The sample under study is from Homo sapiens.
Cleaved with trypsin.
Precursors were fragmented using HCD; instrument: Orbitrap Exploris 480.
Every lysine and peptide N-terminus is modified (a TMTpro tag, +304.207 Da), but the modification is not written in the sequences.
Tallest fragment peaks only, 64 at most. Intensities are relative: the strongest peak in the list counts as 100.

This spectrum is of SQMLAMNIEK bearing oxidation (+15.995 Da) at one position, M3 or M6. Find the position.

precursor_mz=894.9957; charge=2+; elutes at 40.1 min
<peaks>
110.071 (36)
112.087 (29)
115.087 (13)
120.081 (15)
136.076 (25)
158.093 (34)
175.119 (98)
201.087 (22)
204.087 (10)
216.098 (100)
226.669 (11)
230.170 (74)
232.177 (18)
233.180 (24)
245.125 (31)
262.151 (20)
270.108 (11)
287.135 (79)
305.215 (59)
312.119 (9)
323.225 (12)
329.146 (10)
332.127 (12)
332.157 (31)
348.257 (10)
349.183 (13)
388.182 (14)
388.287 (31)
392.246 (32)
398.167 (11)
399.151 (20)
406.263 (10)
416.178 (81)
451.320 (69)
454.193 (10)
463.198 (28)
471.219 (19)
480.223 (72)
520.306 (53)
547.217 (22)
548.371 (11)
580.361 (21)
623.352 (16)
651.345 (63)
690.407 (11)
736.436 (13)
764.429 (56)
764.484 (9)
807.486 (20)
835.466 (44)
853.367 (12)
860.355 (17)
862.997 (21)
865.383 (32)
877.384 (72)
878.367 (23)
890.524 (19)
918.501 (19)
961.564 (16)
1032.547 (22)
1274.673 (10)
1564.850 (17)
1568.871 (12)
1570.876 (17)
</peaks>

So it is M6: SQMLAM[Oxidation]NIEK. A modification at M6 accounts for b3 at 651.345, b4 at 764.429 and b5 at 835.466, whereas one at M3 does not.

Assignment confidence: 99%
Peaks accounted for:
tag ion: 305.215
b1: 392.246
y1: 451.320
b2: 520.306
y2: 580.361
a3: 623.352
b3: 651.345
a4: 736.436
b4: 764.429
y4: 807.486
b5: 835.466
parent-CH4SO^2: 862.997
y5-CH4SO: 890.524
b6-CH4SO: 918.501
y6-CH4SO: 961.564
b7-CH4SO: 1032.547
b9-CH4SO: 1274.673